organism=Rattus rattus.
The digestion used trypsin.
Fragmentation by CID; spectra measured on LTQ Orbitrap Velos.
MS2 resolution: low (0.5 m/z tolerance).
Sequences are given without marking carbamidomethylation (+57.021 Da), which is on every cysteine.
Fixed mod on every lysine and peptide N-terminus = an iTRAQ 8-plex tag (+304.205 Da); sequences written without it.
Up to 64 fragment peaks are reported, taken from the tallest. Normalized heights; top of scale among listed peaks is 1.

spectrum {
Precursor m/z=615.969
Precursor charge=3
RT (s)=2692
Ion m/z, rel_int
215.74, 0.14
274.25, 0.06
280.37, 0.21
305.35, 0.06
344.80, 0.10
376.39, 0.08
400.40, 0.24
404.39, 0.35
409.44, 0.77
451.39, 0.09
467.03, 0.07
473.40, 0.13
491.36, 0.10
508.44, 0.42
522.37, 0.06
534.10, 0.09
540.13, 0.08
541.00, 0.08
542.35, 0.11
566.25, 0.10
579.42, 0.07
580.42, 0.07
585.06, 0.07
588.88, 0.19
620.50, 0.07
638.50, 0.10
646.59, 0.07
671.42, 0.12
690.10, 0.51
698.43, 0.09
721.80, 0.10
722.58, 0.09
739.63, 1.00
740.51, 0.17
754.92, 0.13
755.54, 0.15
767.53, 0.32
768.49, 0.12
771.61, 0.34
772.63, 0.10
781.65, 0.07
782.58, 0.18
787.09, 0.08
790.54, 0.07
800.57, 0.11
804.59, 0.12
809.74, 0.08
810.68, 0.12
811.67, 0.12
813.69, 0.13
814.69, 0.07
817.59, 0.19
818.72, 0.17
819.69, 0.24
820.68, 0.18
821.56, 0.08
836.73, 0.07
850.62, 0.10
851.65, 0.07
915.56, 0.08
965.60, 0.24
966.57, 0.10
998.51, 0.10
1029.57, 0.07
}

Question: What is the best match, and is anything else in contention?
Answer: VSFEM(ox)DEEERVR
Conf.: high

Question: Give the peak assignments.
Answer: y3 2+ (215.74) | y2 (274.25) | y4 2+ (280.37) | y5 2+ (344.80) | a1 (376.39) | b1 (404.39) | y6 2+ (409.44) | y7 2+ (467.03) | b2-H2O (473.40) | b2 (491.36) | y4-NH3 (542.35) | b3-H2O (620.50) | b3 (638.50) | y5-NH3 (671.42) | y11 2+ (721.80) | b4 (767.53) | b4 13C (768.49) | b10 2+ (787.09) | y6 (817.59) | b11 2+ (836.73) | b6 (1029.57)